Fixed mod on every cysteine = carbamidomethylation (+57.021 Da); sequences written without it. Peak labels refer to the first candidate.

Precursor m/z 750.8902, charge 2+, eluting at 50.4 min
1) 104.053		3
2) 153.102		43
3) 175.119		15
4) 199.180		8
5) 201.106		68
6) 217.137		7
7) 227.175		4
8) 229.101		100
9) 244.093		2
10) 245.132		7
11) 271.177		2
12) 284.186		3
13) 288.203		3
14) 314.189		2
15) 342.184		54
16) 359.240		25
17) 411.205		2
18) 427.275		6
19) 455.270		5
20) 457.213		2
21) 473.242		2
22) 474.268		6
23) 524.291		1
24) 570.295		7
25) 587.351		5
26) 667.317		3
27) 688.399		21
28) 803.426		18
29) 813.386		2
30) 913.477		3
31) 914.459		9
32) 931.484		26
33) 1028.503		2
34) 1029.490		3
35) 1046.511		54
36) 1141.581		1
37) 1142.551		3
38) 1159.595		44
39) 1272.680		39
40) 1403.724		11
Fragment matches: 175.12 y1 +R, 288.20 y2 +L, 359.24 y3 +A, 474.27 y4 +D, 587.35 y5 +L, 688.40 y6 +T, 803.43 y7 +D, 931.48 y8 +Q, 1046.51 y9 +D, 1159.60 y10 +L, 1272.68 y11 +L, 1403.72 y12 +M, 229.10 b2 +PM, 342.18 b3 +L, 455.27 b4 +L, 570.30 b5 +D, 813.39 b7 +QD, 271.18 y2-NH3, 913.48 y8-H2O, 914.46 y8-NH3, 1028.50 y9-H2O, 1029.49 y9-NH3, 1141.58 y10-H2O, 201.11 a2, 314.19 a3, 427.28 a4, 199.18 internal LL-CO, 217.14 internal ML-CO, 227.18 internal LL, 244.09 internal DQ, 245.13 internal ML, 473.24 internal MLLD, 104.05 imm(M)
Possible peptides:
  PMLLDQDTLDALR, 0.99
PTMs: none | Molecular formula: C64H109N17O22S | Calculated mass: 1499.7654 Da | Bond coverage: 12 of 12 | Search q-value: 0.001 | Protein's organism: Myxococcus xanthus | Neutral mass: 1499.766 Da

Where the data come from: The origin of the sample is Myxococcus xanthus DK 1622. The sample: strain: DK1622 derivative. Protease: trypsin. The instrument in this experiment was Q Exactive.